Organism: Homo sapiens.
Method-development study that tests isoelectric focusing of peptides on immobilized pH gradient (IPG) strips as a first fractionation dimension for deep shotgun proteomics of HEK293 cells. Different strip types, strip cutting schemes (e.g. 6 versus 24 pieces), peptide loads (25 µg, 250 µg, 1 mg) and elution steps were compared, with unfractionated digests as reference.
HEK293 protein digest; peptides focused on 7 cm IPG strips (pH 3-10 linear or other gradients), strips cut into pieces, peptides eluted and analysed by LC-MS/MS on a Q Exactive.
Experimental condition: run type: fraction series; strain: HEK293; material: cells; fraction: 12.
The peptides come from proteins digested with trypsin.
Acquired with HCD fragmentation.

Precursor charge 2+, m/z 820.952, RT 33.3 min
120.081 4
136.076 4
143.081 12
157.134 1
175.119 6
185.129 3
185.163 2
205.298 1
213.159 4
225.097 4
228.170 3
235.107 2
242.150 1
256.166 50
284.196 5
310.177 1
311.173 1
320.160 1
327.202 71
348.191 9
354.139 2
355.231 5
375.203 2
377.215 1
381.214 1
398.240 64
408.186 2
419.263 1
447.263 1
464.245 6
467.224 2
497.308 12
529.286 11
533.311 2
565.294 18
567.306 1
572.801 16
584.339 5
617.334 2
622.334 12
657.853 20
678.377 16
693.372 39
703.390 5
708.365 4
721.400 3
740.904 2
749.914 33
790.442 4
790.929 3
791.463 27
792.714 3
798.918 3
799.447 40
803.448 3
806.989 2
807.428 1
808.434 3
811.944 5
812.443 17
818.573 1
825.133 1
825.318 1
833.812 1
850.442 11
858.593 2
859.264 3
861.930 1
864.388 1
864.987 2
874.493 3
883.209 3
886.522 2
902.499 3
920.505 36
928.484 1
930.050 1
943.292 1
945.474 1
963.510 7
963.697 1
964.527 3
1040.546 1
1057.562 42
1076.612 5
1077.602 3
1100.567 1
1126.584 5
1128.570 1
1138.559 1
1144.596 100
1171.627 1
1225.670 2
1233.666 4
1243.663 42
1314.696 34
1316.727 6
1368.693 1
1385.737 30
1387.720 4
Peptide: [Carbamyl]-VIAAVSHELITSTTR
ID confidence: very high
Molecular formula: C70H121N21O24
Monoisotopic mass: 1639.8893 Da
Bonds covered: 13 of 14
Protein match: Huntingtin (HTT, P42858)
Position in protein: 1005-1019
Species: Homo sapiens
Observed mass: 1639.889 Da
Peak identities:
mz,ion
175.119,y1 +R
377.215,y3 +TT
464.245,y4 +S
565.294,y5 +T
678.377,y6 +I
791.463,y7 +L
920.505,y8 +E
1057.562,y9 +H
529.286,y9++
1144.596,y10 +S
572.801,y10++
1243.663,y11 +V
622.334,y11++
1314.696,y12 +A
657.853,y12++
1385.737,y13 +A
693.372,y13++
749.914,y14++ +I
143.081,b1 +[Carbamyl]-V
256.166,b2 +I
327.202,b3 +A
398.240,b4 +A
497.308,b5 +V
584.339,b6 +S
721.400,b7 +H
850.442,b8 +E
1076.612,b10 +LI
902.499,y8-H2O
1126.584,y10-H2O
740.904,y14-H2O++
703.390,b7-H2O
228.170,a2
811.944,precursor-H2O++
812.443,precursor-NH3++
157.134,int IA-CO
185.129,int IA
225.097,int SH
242.150,int AAV
354.139,int SHE
355.231,int IAAV
467.224,int SHEL